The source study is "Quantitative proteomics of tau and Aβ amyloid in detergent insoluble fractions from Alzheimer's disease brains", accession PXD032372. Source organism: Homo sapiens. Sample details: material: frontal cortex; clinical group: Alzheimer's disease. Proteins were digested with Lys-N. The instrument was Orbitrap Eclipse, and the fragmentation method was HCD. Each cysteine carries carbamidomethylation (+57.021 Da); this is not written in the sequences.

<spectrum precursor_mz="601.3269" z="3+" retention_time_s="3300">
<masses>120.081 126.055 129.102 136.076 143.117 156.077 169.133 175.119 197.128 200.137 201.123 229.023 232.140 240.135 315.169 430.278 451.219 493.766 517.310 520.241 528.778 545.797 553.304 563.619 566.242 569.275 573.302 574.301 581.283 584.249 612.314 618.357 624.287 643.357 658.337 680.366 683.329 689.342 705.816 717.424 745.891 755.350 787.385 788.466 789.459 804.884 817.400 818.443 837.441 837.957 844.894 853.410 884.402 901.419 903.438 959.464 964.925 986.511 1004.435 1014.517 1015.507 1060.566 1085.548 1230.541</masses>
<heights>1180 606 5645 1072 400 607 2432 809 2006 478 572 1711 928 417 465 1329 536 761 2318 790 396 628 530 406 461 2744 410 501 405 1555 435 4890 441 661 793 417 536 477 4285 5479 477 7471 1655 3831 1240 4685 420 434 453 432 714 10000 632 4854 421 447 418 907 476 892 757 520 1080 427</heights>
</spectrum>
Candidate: KTVEEAENIAVTSGVVR [99%]
Mods: none
Elemental formula: C76H132N22O28
Share of listed intensity explained: 32%
Source protein: Gamma-synuclein (SNCG, O76070)
Location: 80-96
Neutral mass: 1800.959 Da
Identified fragments: 175.119 y1, 430.278 y4, 451.219 b8^2+, 517.310 y5, 618.357 y6, 658.337 b6, 717.424 y7, 787.385 b7, 788.466 y8, 837.441 y16^2+, 884.402 b8-NH3, 901.419 b8, 986.511 a9, 1014.517 b9, 1085.548 b10